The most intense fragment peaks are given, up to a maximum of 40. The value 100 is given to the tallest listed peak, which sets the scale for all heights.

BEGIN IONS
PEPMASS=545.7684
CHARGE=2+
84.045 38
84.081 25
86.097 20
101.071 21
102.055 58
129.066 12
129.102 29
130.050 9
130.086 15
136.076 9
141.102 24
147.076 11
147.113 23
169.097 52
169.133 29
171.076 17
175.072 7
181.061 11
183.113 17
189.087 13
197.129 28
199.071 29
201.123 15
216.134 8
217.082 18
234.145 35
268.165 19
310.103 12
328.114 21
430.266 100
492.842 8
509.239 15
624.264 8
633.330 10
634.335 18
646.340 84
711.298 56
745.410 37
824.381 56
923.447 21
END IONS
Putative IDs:
* ESEVTDPVSK: firm
Formula: C45H75N11O20 | Share of listed intensity explained: 60% | Backbone bonds with an ion: 6 of 9 | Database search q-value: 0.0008 | Source protein: Xin actin-binding repeat-containing protein 1 (Xirp1, O70373) | Position in protein: 615-624 | Species: Mus musculus | Residues whose order the peaks leave open: E1-S2, T5-D6, P7-V8
Annotated peaks: 84.045: imm(E-H2O), 84.081: imm(K-NH3), 102.055: a1, 129.102: y1-H2O, 130.086: y1-NH3, 147.113: y1, 169.133: PV-CO internal, 183.113: VT-H2O internal, 189.087: a2, 197.129: PV internal, 199.071: b2-H2O, 201.123: VT internal, 216.134: y2-H2O, 217.082: b2, 234.145: y2, 328.114: b3-H2O, 430.266: y4, 646.340: y6, 745.410: y7

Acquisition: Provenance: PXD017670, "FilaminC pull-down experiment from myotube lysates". The study's record names Homo sapiens and Mus musculus. Pull-down study testing whether FILIP1 and other myotube proteins bind differently to two filamin C (FLNc) fragments. His-tagged FLNc domains 1-3 and domains 18-21 on Ni-NTA beads were used as bait in lysates of differentiated mouse C2 myotubes, with empty beads as control; one gel band per lane was analysed. The peptides come from proteins digested with trypsin. The mass spectrometer was Q Exactive. The software merged each recognised isotope cluster into one peak at charge 1.